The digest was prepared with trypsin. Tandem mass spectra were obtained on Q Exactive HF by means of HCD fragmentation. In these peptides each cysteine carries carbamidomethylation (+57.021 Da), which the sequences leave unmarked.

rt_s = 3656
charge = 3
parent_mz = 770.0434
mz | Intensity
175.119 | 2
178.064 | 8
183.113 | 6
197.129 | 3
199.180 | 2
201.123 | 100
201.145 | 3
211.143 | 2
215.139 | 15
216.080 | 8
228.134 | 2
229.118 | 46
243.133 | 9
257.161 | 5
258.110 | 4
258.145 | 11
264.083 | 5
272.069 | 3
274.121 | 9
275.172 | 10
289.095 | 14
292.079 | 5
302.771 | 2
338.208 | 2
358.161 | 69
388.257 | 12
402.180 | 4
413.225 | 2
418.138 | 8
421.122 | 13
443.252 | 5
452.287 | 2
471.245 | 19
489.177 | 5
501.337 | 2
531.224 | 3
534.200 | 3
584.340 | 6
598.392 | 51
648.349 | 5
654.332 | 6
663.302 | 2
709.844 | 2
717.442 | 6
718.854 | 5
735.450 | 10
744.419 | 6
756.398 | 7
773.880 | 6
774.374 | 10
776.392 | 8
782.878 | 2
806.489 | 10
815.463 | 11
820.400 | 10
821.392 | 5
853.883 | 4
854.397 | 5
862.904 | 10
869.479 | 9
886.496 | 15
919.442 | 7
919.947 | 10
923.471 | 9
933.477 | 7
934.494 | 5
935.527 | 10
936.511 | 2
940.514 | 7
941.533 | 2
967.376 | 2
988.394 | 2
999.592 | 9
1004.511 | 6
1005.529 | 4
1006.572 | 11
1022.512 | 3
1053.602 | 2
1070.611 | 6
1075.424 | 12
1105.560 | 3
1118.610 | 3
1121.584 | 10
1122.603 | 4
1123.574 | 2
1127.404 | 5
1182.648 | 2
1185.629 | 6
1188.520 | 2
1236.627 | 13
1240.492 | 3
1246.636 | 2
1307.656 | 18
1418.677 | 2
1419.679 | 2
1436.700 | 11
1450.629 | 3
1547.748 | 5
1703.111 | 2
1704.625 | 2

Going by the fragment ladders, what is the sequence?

The precursor ion (m/z 770.0434, charge 3+) has a neutral mass of 2307.108 Da.

Here is the y series, read from the C-terminus and starting from water plus a proton (19.018):
y2 275.172: +256.154 = possibly K + Q (order not shown)
y3 388.257: +113.085 = L/I
y4 501.337: +113.080 = L/I
y5 598.392: +97.055 = P
y6 735.450: +137.058 = H
y7 806.489: +71.039 = A
y8 935.527: +129.038 = E
y9 1006.572: +71.045 = A
y10 1121.584: +115.012 = D
y11 1236.627: +115.043 = D
y12 1307.656: +71.029 = A
y13 1436.700: +129.044 = E
From the end of the y ladder to the whole peptide (MH+): 871.42 = an unread stretch

Starting from a proton (1.007), the b series reads from the N-terminus:
b2 229.118: +228.111 = possibly D + L/I, or E + V, or M + P (order not shown)
b3 358.161: +129.043 = E
b4 471.245: +113.084 = L/I

The complement of y 1436.700 lies 401.18 from b 471.245: an unread stretch

From these steps alone: [gap 228.111]EL[gap 401.18]EADDAEAHPLL[gap 256.154]. L is written for L/I.

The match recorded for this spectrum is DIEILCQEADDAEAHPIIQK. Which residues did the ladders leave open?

228.111 = DI (calculated 228.111)
401.18 = LC[+57.0215]Q (calculated 401.173)
256.154 = QK (calculated 256.154)
Peptide mass: 2307.105 Da (calculated).

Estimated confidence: near certain, 99%
Identified fragments: 201.123 = a2+, 211.143 = PI internal, 215.139 = IE-CO internal, 229.118 = b2+, 243.133 = IE internal, 257.161 = y2-H2O+, 258.110 = QE internal, 258.145 = y2-NH3+, 274.121 = LC internal, 275.172 = y2+, 289.095 = CQ internal, 358.161 = b3+, 388.257 = y3+, 402.180 = LCQ internal, 418.138 = CQE internal, 443.252 = a4+, 452.287 = PIIQ internal, 471.245 = b4+, 489.177 = CQEA internal, 501.337 = y4+, 531.224 = LCQE internal, 598.392 = y5+, 654.332 = y12++, 709.844 = y13-H2O++, 718.854 = y13++, 735.450 = y6+, 773.880 = y14-H2O++, 774.374 = y14-NH3++, 782.878 = y14++, 806.489 = y7+, 862.904 = y15++, 919.442 = y16++, 919.947 = y16++ isotope, 935.527 = y8+, 1006.572 = y9+, 1121.584 = y10+, 1236.627 = y11+, 1307.656 = y12+, 1418.677 = y13-H2O+, 1419.679 = y13-NH3+, 1436.700 = y13+, 1547.748 = y14-NH3+
Another precursor seems to contribute: YRDDILFVTISSDEEDHTR/3 at m/z 771.03, with 175.119 = y1+, 413.225 = y3+, 776.392 = b6+, 988.394 = y8+, 1075.424 = y9+, 1123.574 = b9+